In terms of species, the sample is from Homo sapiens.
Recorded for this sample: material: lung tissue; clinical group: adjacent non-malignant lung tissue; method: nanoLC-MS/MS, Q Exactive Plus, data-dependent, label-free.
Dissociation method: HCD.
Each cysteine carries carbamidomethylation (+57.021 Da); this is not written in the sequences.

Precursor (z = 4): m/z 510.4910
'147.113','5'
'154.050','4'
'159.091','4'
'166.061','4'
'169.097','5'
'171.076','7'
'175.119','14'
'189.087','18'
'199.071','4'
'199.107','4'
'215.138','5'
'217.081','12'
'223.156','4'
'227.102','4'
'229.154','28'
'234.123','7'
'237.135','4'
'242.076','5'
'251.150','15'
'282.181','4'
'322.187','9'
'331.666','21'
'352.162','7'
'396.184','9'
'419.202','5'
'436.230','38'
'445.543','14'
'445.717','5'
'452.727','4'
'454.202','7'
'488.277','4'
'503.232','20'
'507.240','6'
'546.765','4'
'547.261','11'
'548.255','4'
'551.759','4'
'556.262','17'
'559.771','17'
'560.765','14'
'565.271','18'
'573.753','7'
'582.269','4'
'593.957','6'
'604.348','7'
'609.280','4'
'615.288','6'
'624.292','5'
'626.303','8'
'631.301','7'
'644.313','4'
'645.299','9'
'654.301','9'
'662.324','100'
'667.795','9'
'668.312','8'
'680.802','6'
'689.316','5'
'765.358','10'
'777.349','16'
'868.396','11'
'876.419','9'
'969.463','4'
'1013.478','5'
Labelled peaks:
- 175.119: y1
- 322.187: y2
- 436.230: y3
- 565.271: y4
- 662.324: y5
- 331.666: y5^2+
- 777.349: y6
- 876.419: y7
- 1013.478: y8
- 507.240: y8^2+
- 765.358: y12^2+
- 556.262: y13^3+
- 593.957: y14^3+
- 445.717: y14^4+
- 582.269: b9^2+
- 689.316: b11^2+
- 419.202: y3-17
- 547.261: y4-18
- 644.313: y5-18
- 645.299: y5-17
- 242.076: b2-18
- 573.753: b9-17^2+
- 680.802: b11-17^2+
- 199.107: internal PE-28
- 223.156: internal LH-28
- 227.102: internal PE
- 237.135: internal HV
- 251.150: internal LH
- 352.162: internal HVD
First choice: [Carbamyl]-SELHCDKLHVDPENFR [99%]
Theoretical neutral mass: 2037.9327 Da | Error: +1.1 ppm | Intensity explained: 56% | Backbone bonds with an ion: 11 of 15